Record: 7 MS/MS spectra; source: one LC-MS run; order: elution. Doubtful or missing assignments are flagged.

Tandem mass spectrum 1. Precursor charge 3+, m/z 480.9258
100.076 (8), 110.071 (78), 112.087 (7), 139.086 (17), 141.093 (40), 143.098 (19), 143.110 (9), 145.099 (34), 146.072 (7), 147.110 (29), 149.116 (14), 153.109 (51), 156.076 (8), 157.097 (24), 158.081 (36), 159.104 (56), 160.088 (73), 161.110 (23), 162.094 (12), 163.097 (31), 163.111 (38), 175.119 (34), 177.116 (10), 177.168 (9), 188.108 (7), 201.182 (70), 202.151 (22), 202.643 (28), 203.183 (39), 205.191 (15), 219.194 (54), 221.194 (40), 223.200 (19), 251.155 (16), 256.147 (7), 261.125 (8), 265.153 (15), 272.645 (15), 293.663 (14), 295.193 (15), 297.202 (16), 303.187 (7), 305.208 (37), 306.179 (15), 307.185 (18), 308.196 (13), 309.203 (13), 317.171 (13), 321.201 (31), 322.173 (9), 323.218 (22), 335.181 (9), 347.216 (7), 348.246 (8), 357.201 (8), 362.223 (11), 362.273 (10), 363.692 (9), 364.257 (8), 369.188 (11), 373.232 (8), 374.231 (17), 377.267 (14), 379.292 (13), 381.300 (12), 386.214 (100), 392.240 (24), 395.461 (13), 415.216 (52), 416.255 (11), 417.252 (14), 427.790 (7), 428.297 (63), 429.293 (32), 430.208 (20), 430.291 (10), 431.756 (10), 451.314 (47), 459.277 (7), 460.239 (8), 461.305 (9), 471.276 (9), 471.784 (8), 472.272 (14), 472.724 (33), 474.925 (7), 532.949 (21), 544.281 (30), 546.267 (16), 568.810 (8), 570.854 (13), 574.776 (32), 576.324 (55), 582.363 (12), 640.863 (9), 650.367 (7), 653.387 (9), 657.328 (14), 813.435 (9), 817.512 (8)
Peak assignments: y1 = 451.314 | b1 = 392.240 | b2++ = 265.153 | b3++ = 293.663 | b4++ = 322.173 | b6++ = 430.208 | b2-H2O++ = 256.147 | b5-H2O++ = 363.692 | precursor-H2O+++ = 474.925 | imm H = 110.071 | whole tag = 305.208
Top hit: [iTRAQ8plex]-SHGGTDMK[iTRAQ8plex]
Posterior probability: 65%
Lower-ranked matches: another sequence or form, probability 35%

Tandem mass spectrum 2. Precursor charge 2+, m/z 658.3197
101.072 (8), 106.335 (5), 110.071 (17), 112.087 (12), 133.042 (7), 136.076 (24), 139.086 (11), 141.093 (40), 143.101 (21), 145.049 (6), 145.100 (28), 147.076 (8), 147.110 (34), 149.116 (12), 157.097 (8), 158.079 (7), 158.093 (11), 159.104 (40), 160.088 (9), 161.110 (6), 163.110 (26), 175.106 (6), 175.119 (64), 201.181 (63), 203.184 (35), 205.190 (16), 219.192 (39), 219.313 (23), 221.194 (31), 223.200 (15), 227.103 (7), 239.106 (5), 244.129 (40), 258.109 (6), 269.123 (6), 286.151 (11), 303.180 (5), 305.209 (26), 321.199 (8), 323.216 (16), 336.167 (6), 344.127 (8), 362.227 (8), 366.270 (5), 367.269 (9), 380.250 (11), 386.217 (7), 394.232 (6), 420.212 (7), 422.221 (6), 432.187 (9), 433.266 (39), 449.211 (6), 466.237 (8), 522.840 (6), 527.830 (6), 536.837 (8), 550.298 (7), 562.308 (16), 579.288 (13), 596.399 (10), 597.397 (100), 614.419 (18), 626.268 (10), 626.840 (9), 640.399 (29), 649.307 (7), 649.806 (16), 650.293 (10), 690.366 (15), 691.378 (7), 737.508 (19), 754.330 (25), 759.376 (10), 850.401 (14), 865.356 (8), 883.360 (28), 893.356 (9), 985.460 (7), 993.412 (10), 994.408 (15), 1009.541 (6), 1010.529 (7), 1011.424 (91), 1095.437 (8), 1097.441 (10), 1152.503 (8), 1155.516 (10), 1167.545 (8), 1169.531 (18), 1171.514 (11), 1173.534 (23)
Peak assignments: y1 = 175.119 | y2 = 303.180 | y3 = 466.237 | y4 = 626.268 | y5 = 754.330 | b2 = 562.308 | b3 = 690.366 | b4 = 850.401 | y1-NH3 = 158.093 | y2-NH3 = 286.151 | y3-NH3 = 449.211 | y6-NH3 = 865.356 | precursor-H2O++ = 649.307 | precursor-NH3++ = 649.806 | imm Q = 101.072 | imm R-NH3 = 112.087 | imm C(cam) = 133.042 | imm Y = 136.076 | whole tag = 305.209
Top hit: [iTRAQ8plex]-EQQC[Carbamidomethyl]YQR
Posterior probability: 65%
Lower-ranked matches: [iTRAQ8plex]-QEQC[Carbamidomethyl]YQR, probability 10%; another sequence or form, probability 25%

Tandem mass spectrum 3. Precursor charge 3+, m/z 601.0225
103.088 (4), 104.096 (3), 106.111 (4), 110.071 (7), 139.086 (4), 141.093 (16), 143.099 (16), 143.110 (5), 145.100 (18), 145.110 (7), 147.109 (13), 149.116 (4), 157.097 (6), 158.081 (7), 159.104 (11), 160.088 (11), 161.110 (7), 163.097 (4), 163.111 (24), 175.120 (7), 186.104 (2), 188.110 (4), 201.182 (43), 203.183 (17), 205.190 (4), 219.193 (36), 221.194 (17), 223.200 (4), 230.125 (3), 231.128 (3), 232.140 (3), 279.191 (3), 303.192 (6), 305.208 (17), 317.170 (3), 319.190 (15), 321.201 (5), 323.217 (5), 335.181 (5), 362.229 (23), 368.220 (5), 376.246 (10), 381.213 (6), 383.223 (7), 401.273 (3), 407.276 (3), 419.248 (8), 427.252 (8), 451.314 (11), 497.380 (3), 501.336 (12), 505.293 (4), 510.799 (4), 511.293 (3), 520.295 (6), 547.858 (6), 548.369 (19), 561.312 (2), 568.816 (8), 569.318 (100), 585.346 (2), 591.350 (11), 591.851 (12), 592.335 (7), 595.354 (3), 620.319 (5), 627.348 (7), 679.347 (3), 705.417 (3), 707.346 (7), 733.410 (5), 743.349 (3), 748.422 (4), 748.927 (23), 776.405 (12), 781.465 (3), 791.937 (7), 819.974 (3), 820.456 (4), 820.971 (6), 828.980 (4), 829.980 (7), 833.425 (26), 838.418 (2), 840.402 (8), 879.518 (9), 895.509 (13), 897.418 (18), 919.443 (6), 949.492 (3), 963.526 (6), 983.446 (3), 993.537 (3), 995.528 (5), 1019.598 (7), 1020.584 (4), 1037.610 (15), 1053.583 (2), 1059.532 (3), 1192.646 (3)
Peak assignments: y1 = 451.314 | y2 = 548.369 | y4++ = 547.858 | b1 = 376.246 | b2 = 505.293 | b4 = 707.346 | b6++ = 627.348 | precursor-NH3+++ = 595.354 | whole tag = 305.208
Top hit: [iTRAQ8plex]-AESDNK[iTRAQ8plex]PK[iTRAQ8plex]
Posterior probability: 85%
Lower-ranked matches: another sequence or form, probability 15%
Mods: an iTRAQ 8-plex tag on the N-terminus, an iTRAQ 8-plex tag on K6 and an iTRAQ 8-plex tag on K8
Chemical formula: C57[13C]21H133N20[15N]3O24
Intensity explained: 9%
Bonds covered: 5 of 7
From protein: Putative FK506-binding protein 15 (C7M84_015672, A0A423SQ19)
Position in protein: 54-61
Taxon: Penaeus vannamei
Stretches of unproven order: S3-D4, N5-K6

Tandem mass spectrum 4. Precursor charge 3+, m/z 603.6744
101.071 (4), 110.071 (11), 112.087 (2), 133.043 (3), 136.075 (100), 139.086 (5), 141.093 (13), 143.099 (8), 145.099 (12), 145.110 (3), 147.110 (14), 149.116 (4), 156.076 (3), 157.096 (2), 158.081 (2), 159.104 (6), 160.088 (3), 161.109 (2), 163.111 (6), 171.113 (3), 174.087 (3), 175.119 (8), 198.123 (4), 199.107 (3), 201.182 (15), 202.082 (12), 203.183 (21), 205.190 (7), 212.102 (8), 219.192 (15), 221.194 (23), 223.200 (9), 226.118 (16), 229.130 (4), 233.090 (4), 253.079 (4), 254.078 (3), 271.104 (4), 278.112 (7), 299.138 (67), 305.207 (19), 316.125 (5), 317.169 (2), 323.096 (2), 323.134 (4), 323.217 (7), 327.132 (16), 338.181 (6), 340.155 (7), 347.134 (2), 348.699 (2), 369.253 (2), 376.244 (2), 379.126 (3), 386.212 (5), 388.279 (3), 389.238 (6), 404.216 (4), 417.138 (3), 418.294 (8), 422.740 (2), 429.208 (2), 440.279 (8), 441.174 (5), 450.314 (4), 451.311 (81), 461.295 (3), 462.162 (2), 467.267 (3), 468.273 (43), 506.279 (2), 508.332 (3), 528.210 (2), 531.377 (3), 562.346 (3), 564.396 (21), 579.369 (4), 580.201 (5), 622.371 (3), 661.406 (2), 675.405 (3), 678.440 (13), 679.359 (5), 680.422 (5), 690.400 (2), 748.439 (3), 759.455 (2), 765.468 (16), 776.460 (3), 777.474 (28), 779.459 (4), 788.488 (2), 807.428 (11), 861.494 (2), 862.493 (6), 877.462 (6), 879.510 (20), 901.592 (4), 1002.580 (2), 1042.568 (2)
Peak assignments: y1 = 451.311 | y2 = 579.369 | y3 = 680.422 | y4 = 777.474 | y4++ = 389.238 | y6 = 1002.580 | b1 = 468.273 | b3 = 679.359 | b4 = 807.428 | y2-NH3 = 562.346 | y4-H2O = 759.455 | a1 = 440.279 | imm Q = 101.071 | imm Y = 136.075
Top hit: [iTRAQ8plex]-YPNQPQPTQK[iTRAQ8plex]
Posterior probability: 95%
Mods: an iTRAQ 8-plex tag on the N-terminus and an iTRAQ 8-plex tag on K10
Chemical formula: C67[13C]14H129N21[15N]2O23
Intensity explained: 34%
Bonds covered: 7 of 9
From protein: Protein transport protein Sec24A (C7M84_024004, A0A3R7Q0I3)
Position in protein: 645-654
Taxon: Penaeus vannamei
Stretches of unproven order: P2-N3, P5-Q6

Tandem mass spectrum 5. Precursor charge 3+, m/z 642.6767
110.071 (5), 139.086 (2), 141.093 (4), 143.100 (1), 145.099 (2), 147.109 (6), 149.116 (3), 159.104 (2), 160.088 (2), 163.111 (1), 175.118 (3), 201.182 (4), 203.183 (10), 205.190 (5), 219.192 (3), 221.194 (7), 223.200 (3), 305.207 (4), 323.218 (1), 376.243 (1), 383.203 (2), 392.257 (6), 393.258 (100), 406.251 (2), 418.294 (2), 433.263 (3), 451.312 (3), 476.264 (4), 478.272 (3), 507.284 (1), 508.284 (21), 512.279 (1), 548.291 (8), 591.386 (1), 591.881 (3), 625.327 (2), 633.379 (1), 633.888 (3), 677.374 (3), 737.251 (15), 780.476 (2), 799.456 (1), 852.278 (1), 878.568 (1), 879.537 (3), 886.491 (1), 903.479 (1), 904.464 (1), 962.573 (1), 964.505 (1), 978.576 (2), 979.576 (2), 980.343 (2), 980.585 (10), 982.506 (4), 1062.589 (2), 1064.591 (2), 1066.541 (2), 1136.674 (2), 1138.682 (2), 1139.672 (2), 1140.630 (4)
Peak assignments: y1 = 451.312 | y4 = 799.456 | y5 = 886.491 | y6++ = 512.279 | y8++ = 625.327 | b1 = 418.294 | b4 = 677.374 | b6 = 903.479 | imm H = 110.071
Top hit: [iTRAQ8plex]-IGSDPEHSGQYK[iTRAQ8plex]
Posterior probability: 80%
Lower-ranked matches: another sequence or form, probability 20%

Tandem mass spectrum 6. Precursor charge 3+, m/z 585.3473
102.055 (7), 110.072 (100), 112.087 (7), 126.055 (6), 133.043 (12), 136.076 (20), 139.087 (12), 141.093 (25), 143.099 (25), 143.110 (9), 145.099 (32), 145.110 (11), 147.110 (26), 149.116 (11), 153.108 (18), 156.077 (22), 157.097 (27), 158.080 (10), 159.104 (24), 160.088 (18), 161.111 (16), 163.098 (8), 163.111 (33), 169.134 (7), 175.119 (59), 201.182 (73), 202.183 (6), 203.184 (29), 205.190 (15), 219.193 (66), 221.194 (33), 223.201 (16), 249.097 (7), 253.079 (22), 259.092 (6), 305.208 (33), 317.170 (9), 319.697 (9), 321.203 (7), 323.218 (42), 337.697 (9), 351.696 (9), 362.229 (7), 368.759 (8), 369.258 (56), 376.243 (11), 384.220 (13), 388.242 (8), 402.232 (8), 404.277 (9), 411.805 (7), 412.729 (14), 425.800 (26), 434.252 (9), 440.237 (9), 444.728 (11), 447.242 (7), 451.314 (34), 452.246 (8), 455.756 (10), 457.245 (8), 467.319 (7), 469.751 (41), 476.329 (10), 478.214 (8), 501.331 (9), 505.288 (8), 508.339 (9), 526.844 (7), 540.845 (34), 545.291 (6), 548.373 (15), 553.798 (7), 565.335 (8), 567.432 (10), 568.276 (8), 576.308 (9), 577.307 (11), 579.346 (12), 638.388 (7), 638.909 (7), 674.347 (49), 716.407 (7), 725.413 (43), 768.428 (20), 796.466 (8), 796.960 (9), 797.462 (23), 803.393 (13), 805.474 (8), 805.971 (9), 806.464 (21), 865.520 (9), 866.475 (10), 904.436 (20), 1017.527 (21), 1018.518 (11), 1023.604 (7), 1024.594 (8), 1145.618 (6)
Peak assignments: y1 = 175.119 | y6 = 674.347 | y7 = 803.393 | y8 = 904.436 | y9 = 1017.527 | b1++ = 369.258 | b2++ = 425.800 | b3++ = 476.329 | b4++ = 540.845 | b6++ = 638.909 | b3-H2O++ = 467.319 | precursor-H2O+++ = 579.346 | imm E = 102.055 | imm R-NH3 = 112.087
Top hit: [iTRAQ8plex]-K[iTRAQ8plex]LTEPVSSER
Posterior probability: 80%
Lower-ranked matches: another sequence or form, probability 20%

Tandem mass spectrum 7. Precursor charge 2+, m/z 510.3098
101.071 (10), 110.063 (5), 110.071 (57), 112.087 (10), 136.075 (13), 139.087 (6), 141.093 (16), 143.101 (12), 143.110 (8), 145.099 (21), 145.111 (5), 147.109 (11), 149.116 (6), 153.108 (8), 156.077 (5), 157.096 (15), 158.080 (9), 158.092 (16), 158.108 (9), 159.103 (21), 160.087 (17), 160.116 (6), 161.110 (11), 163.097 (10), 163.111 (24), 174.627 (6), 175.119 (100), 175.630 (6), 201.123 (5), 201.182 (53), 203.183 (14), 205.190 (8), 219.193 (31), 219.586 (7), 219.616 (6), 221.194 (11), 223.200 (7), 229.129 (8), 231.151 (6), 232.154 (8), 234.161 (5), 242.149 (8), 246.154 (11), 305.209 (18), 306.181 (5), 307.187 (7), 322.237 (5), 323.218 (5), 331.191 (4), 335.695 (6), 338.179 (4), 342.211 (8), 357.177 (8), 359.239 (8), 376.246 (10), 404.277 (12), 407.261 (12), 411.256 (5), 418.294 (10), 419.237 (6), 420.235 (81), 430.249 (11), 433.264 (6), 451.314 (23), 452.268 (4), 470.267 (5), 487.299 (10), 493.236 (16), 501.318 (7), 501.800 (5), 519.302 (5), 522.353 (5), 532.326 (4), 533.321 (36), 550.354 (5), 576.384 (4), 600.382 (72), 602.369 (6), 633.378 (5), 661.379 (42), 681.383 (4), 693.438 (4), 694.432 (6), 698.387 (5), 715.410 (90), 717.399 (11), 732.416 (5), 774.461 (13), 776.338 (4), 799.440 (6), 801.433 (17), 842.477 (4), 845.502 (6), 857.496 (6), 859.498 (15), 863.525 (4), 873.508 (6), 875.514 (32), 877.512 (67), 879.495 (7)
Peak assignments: y1 = 175.119 | y2 = 246.154 | y3 = 359.239 | y5 = 487.299 | b1 = 404.277 | b2 = 533.321 | b4 = 661.379 | b5 = 774.461 | b6 = 845.502 | y1-NH3 = 158.092 | y2-NH3 = 229.129 | y3-NH3 = 342.211 | y5-NH3 = 470.267 | precursor-NH3++ = 501.800 | imm R-NH3 = 112.087 | whole tag = 305.209
Top hit: [iTRAQ8plex]-VEGAIAR
Posterior probability: 45%
Lower-ranked matches: another sequence or form, probability 55%

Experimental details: Species of origin: Penaeus vannamei. Sample details: material: hepatopancreas; treatment: white spot syndrome virus infection; time: 12 h post infection. Proteins were cut into peptides with trypsin. Acquired on Q Exactive HF.